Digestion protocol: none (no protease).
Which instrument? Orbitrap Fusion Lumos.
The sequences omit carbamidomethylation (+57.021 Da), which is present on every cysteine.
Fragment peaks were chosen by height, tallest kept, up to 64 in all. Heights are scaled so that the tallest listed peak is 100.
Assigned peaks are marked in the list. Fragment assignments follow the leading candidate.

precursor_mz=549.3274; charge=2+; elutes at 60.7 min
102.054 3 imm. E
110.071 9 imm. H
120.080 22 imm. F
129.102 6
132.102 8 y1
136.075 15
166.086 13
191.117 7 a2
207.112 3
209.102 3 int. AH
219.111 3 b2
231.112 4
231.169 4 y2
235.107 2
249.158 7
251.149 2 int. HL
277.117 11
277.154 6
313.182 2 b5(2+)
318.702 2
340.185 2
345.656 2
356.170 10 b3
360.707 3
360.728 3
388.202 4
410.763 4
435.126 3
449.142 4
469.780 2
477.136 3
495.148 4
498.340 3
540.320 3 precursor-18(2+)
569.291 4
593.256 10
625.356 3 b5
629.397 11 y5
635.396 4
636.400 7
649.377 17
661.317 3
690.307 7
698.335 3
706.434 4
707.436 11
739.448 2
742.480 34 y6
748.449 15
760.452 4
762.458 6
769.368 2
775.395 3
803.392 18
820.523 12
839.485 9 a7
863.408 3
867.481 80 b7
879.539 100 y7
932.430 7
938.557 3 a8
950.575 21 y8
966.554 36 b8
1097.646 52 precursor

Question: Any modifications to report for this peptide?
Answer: Modifications to report: none.

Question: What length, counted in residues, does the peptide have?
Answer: 9 residues.

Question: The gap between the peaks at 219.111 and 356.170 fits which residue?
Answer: A gap of 137.059 fits histidine (H), residue mass 137.059.

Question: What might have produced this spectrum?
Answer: FAHLRLEVL (prob. 0.99)
Apparently also in the isolation window: YAKDDPLEF [z=2] - y1 (166.086) | b2 (235.107) | b5 (593.256) | b6 (690.307) | b7 (803.392) | y7 (863.408) | b8 (932.430)